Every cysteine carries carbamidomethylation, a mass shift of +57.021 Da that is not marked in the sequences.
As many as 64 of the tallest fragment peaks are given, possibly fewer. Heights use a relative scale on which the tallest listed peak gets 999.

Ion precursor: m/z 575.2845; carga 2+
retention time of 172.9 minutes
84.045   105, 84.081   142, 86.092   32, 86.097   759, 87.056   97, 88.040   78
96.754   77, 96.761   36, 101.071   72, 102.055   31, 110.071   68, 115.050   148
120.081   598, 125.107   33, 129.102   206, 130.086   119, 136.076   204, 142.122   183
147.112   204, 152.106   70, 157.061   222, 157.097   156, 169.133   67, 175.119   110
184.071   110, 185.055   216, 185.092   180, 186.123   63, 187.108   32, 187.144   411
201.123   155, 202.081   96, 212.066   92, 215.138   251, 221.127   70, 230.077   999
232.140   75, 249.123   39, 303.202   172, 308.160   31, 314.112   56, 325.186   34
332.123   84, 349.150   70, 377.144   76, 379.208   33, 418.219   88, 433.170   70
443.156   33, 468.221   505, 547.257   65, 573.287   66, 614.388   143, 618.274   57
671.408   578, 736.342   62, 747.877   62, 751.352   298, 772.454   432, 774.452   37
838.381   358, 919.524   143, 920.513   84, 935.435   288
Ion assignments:
m/z 175.119: y1 +R
m/z 232.140: y2 +G
m/z 418.219: y3 +W
m/z 547.257: y4 +E
m/z 751.352: y6 +GF
m/z 838.381: y7 +S
m/z 935.435: y8 +P
m/z 468.221: y8^2+
m/z 215.138: b2 +LT
m/z 187.144: a2
m/z 84.045: imm E-H2O
m/z 86.097: imm L/I
m/z 102.055: imm E
m/z 120.081: imm F
Top hit: LTPSGFEWGR - 0.90
Calculated monoisotopic mass: 1148.5615 Da
Precursor mass error: -6.1 ppm
Bonds covered: 7 of 9
Protein match: Pre-mRNA-processing-splicing factor 8 (TRIADDRAFT_59099, B3S4I7)
Protein positions: 2199-2208

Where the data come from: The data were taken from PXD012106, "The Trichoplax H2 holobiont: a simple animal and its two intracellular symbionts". The sample was obtained from Trichoplax sp. H2. Conditions of this sample: material: whole animals. Enzyme: trypsin. Fragmentation: HCD; instrument: Q Exactive.